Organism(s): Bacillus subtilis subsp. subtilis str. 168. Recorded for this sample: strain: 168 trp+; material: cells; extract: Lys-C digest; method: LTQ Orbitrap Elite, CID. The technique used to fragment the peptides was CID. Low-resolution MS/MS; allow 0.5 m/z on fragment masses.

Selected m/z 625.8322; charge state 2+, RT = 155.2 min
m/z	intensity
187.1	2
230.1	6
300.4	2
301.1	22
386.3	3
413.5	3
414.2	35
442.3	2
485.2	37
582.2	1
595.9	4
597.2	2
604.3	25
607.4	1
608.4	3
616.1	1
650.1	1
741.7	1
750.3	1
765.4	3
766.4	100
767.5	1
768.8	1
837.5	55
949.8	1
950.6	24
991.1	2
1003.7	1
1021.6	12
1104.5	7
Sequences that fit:
  [+43.0058]-WALAPFDFLK [90%]
Modified residues: carbamylation on the N-terminus; Elemental formula: C63H87N13O14; Theoretical neutral mass: 1249.6495 Da; Precursor error: +0.2 ppm; Matched intensity: 84%; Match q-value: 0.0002; Measured neutral mass: 1249.650 Da
What each peak is: 766.4 -> y_6, 837.5 -> y_7, 485.2 -> b_4, 414.2 -> b_3, 950.6 -> y_8, 301.1 -> b_2, 1021.6 -> y_9, 1104.5 -> b_9, 230.1 -> b_1, 386.3 -> a_3, 582.2 -> b_5, 767.5 -> y_6 13C